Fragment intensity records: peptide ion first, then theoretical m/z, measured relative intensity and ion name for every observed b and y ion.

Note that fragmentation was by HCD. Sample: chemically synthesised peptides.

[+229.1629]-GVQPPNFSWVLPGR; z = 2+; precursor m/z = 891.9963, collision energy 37
  [175.119,15%] "y1"
  [232.140,9%] "y2"
  [287.192,32%] "b1"
  [329.193,38%] "y3"
  [386.260,61%] "b2"
  [442.277,14%] "y4"
  [514.319,100%] "b3"
  [541.346,7%] "y5"
  [586.814,2%] "y10(2+)"
  [611.371,5%] "b4"
  [635.341,14%] "y11(2+)"
  [727.425,6%] "y6"
  [814.457,7%] "y7"
  [822.467,6%] "b6"
  [961.525,5%] "y8"
  [969.536,4%] "b7"
  [1056.568,9%] "b8"
  [1075.568,3%] "y9"
  [1172.621,15%] "y10"
  [1242.647,4%] "b9"
  [1269.674,54%] "y11"
  [1341.715,5%] "b10"
  [1397.732,8%] "y12"
  [1454.799,3%] "b11"
  [1496.801,3%] "y13"

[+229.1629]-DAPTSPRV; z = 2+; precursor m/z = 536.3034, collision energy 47
  [118.086,2%] "y1"
  [274.187,4%] "y2"
  [345.197,100%] "b1"
  [371.240,14%] "y3"
  [416.234,91%] "b2"
  [458.272,6%] "y4"
  [477.764,8%] "b7(2+)"
  [513.287,14%] "b3"
  [614.335,35%] "b4"
  [656.373,18%] "y6"
  [701.367,29%] "b5"
  [727.410,68%] "y7"

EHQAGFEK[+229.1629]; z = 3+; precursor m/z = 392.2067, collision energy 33
  [233.606,2%] "b4(2+)"
  [267.109,17%] "b2"
  [376.276,100%] "y1"
  [395.167,17%] "b3"
  [466.204,5%] "b4"
  [505.318,53%] "y2"
  [523.226,26%] "b5"
  [652.387,4%] "y3"
  [670.294,6%] "b6"